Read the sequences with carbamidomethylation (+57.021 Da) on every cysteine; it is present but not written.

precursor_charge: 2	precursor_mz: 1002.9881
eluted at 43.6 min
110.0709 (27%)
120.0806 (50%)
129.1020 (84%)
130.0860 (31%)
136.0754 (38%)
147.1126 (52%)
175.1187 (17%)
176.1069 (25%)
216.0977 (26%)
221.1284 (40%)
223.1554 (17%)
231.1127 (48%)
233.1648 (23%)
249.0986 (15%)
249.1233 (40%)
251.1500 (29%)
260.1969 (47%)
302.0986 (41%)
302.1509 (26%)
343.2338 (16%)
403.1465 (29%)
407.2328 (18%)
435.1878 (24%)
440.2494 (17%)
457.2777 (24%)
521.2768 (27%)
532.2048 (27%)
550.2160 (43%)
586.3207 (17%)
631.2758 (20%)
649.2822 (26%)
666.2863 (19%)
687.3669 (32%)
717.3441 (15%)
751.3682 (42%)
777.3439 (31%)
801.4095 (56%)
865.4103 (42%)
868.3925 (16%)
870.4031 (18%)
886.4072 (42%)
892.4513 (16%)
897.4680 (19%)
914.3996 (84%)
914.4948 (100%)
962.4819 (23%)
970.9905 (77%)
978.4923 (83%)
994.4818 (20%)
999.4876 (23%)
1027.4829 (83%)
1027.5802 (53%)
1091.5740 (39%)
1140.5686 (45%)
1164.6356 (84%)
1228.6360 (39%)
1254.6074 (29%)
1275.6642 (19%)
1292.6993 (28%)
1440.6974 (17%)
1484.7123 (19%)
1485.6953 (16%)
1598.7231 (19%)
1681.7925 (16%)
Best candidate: FTADDVQHILNTENM[Oxidation]LK
Reliability: 99%
Could also be: none
PTMs: oxidation on M15
Monoisotopic mass: 2003.9622 Da
Precursor error: -0.3 ppm
Bonds covered: 13 of 16
Assigned peaks: 110.0709 [imm. H], 120.0806 [imm. F], 129.1020 [y(1)-H2O], 130.0860 [y(1)-NH3], 147.1126 [y(1)], 216.0977 [int. NT], 221.1284 [a(2)], 223.1554 [int. HI-CO], 231.1127 [b(2)-H2O], 249.1233 [b(2)], 251.1500 [int. HI], 260.1969 [y(2)], 302.0986 [int. ADD], 302.1509 [b(3)-H2O], 343.2338 [y(3)-CH4SO], 403.1465 [int. TADD], 407.2328 [y(3)], 435.1878 [b(4)], 457.2777 [y(4)-CH4SO], 521.2768 [y(4)], 532.2048 [b(5)-H2O], 550.2160 [b(5)], 586.3207 [y(5)-CH4SO], 631.2758 [b(6)-H2O], 649.2822 [b(6)], 687.3669 [y(6)-CH4SO], 751.3682 [y(6)], 777.3439 [b(7)], 801.4095 [y(7)-CH4SO], 865.4103 [y(7)], 886.4072 [a(8)], 914.3996 [b(8)], 914.4948 [y(8)-CH4SO], 970.9905 [precursor-CH4SO++], 978.4923 [y(8)], 994.4818 [precursor-NH3++], 999.4876 [a(9)], 1027.4829 [b(9)], 1027.5802 [y(9)-CH4SO], 1091.5740 [y(9)], 1140.5686 [b(10)], 1164.6356 [y(10)-CH4SO], 1228.6360 [y(10)], 1254.6074 [b(11)], 1292.6993 [y(11)-CH4SO], 1484.7123 [b(13)], 1681.7925 [b(15)-CH4SO]

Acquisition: Material from Prevotella intermedia ATCC 25611 = DSM 20706 was analysed. The study characterises C-terminal glycosylation and signal cleavage of type IX secretion system cargo proteins in Prevotella intermedia, which carry short or long C-terminal signal domains. Membrane and outer membrane vesicle fractions were partially deglycosylated, separated by SDS-PAGE into gel segments and analysed by LC-MS/MS; culture fluid proteins below 10 kDa were analysed to locate cleavage sites. Sample details: strain: ATCC 25611; medium: brain-heart infusion and tryptic soy broth with hemin, vitamin K and cysteine; time: 24 h growth. Proteins were cut into peptides with trypsin. Instrument | Orbitrap Fusion Lumos.